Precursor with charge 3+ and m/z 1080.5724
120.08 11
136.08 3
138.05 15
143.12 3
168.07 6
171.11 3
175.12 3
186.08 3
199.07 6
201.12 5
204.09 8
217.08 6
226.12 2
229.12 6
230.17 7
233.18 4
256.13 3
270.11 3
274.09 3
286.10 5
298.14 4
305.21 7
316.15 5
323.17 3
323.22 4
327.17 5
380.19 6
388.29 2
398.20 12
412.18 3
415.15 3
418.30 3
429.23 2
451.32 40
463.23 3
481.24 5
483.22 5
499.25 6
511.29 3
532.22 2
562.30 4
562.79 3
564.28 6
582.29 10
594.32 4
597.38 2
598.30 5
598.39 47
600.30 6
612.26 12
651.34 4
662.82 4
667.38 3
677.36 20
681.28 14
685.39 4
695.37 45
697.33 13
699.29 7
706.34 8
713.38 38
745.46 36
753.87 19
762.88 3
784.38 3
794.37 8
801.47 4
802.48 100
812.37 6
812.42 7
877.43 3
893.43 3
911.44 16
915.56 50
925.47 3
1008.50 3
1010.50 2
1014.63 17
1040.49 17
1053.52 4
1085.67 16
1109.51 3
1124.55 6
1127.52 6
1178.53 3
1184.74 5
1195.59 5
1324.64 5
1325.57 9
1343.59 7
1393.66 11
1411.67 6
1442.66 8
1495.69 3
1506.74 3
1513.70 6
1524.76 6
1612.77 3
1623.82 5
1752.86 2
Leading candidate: TGPAATTLPDGAAAESLVESSEVAVIGFFK(+304.21)
Reliability: very high, 99%
Molecular formula: C139[13C]7H232N32[15N]2O48
Monoisotopic mass: 3238.6934 Da
Precursor error: +0.6 ppm
Share of listed intensity explained: 64%
Bond coverage: 23 of 29
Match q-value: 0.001
Protein match: Protein disulfide-isomerase (P4HB, P07237)
Peak labels: 802.48 -> y4, 915.56 -> y5, 598.39 -> y2, 695.37 -> b8-H2O, 451.32 -> y1, 713.38 -> b8, 745.46 -> y3, 1014.63 -> y6, 1085.67 -> y7, 398.20 -> b5, 1393.66 -> b16-H2O, 120.08 -> immonium F, 582.29 -> b7-H2O, 305.21 -> tag ion, 1124.55 -> b13, 1411.67 -> b16, 499.25 -> b6, 1524.76 -> b17, 229.12 -> int. VE, 380.19 -> b5-H2O, 600.30 -> b7, 199.07 -> int. ES-H2O, 217.08 -> int. ES, 481.24 -> b6-H2O, 1324.64 -> b15, 483.22 -> int. PDGAAA, 1184.74 -> y8, 201.12 -> int. SL, 1623.82 -> b18, 316.15 -> int. VES, 327.17 -> b4, 1195.59 -> b14, 1053.52 -> b12, 685.39 -> a8, 298.14 -> int. VES-H2O, 412.18 -> int. PDGAA, 1506.74 -> b17-H2O, 270.11 -> int. PDG, 925.47 -> b10, 256.13 -> b3, 171.11 -> int. VA, 143.12 -> int. VA-CO, 226.12 -> int. GPA, 1752.86 -> b19, 429.23 -> int. ESLV

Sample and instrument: Organism: Homo sapiens. The enzyme used for digestion was trypsin. The measurements used Orbitrap Exploris 480 as the mass spectrometer and HCD for fragmentation.